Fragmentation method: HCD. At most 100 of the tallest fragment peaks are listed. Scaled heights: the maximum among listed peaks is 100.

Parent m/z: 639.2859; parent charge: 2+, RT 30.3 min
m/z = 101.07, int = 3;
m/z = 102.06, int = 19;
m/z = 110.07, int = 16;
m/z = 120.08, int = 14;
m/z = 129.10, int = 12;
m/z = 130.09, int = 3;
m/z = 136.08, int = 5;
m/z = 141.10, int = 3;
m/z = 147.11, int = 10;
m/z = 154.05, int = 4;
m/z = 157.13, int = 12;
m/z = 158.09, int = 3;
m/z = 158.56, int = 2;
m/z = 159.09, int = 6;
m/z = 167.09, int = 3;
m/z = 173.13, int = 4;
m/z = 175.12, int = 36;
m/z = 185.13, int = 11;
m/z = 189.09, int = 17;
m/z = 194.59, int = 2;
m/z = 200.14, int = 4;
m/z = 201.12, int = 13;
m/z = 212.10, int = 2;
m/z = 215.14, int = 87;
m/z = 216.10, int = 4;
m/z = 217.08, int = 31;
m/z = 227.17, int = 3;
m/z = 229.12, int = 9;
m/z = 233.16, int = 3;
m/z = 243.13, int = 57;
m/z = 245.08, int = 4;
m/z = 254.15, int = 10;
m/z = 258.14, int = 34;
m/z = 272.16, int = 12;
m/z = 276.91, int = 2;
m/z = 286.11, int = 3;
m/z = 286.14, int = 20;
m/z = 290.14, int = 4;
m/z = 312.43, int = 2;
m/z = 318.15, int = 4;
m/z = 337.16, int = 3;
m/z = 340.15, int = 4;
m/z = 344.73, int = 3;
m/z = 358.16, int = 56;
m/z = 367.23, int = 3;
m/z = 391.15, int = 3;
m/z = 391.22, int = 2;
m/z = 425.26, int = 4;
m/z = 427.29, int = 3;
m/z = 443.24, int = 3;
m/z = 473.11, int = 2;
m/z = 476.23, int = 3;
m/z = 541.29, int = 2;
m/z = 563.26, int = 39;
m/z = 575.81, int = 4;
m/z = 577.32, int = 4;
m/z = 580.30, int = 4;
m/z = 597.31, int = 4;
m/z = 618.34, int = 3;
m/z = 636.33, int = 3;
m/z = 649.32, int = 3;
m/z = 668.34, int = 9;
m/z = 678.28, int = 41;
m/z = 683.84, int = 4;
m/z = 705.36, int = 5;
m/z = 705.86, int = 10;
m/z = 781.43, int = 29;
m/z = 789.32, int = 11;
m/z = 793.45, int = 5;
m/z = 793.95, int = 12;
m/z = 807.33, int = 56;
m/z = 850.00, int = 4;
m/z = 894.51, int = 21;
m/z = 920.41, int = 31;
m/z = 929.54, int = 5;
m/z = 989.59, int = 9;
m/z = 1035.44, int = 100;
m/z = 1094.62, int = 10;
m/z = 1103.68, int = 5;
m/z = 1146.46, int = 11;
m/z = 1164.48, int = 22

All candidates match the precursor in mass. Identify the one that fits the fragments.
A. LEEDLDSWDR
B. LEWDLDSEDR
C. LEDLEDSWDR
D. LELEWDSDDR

Select C (LEDLEDSWDR).

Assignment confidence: 99%
Fragment matches: immonium E at 102.06, y1-NH3 at 158.09, immonium W at 159.09, y1 at 175.12, internal DL-CO at 201.12, a2 at 215.14, internal ED-CO at 217.08, internal DL at 229.12, b2 at 243.13, internal ED at 245.08, y2 at 290.14, b3-H2O at 340.15, b3 at 358.16, y3 at 476.23, y4 at 563.26, y5 at 678.28, y6-H2O at 789.32, y6 at 807.33, y7 at 920.41, y8 at 1035.44, y9-H2O at 1146.46, y9 at 1164.48
Probable second peptide in the scan: LASILLQDHIR [z=2] - b2 at 185.13, b3 at 272.16, y3 at 425.26, y5 at 668.34, y6 at 781.43, y7 at 894.51